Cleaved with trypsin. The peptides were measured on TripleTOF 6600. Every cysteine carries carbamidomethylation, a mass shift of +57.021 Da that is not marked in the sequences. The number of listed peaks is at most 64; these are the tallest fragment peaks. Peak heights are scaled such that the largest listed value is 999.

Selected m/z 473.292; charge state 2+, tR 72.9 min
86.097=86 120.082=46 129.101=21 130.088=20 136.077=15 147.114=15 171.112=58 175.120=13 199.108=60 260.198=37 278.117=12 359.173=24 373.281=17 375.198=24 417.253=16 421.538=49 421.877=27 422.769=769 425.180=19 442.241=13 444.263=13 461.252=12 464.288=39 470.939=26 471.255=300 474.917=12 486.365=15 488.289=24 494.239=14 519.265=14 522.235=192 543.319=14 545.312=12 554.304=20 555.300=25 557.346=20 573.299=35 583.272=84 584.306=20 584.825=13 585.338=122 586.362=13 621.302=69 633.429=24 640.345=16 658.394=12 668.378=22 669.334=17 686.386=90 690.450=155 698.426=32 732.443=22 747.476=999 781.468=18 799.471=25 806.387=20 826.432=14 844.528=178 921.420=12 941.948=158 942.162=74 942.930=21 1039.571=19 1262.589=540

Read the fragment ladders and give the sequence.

Precursor record: m/z 473.292 | charge 2+ | neutral mass 944.569 Da.

The y ions, taken from the C-terminus, build up from water plus a proton (19.018):
y1 147.114: +128.096 = K
y2 260.198: +113.084 = L/I
y3 373.281: +113.083 = L/I
y4 486.365: +113.084 = L/I
y5 633.429: +147.064 = F
y6 690.450: +57.021 = G
y7 747.476: +57.026 = G
y8 844.528: +97.052 = P
MH+ exceeds the last y ion by 101.05, corresponding to T

b series (read from the N-terminus; start 1.007, a proton):
b2 199.108: +198.101 = possibly P + T
b(n) 573.299: +374.191 = a gap of unknown composition
b(n) 686.386: +113.087 = L/I
b(n) 799.471: +113.085 = L/I
From the final b ion to the full peptide (MH+, water subtracted): 128.10 = K

The match is TPGGFIILK (calculated mass 944.570 Da). These steps cannot tell L from I.

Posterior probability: 99%
Interpreted peaks: y7 at 747.476, y8(2+) at 422.769, y8 at 844.528, y6 at 690.450, internal PGGFII at 585.338, b7 at 686.386, imm. L/I at 86.097, b2 at 199.108, a2 at 171.112, imm. F at 120.082, precursor-18(2+) at 464.288, y2 at 260.198, b6 at 573.299, b6-18 at 555.300, b8 at 799.471, y5 at 633.429, internal PGGF at 359.173, b7-18 at 668.378, y1-18 at 129.101, y1-17 at 130.088, b8-18 at 781.468, y3 at 373.281, y4 at 486.365, y1 at 147.114, a7 at 658.394, a6 at 545.312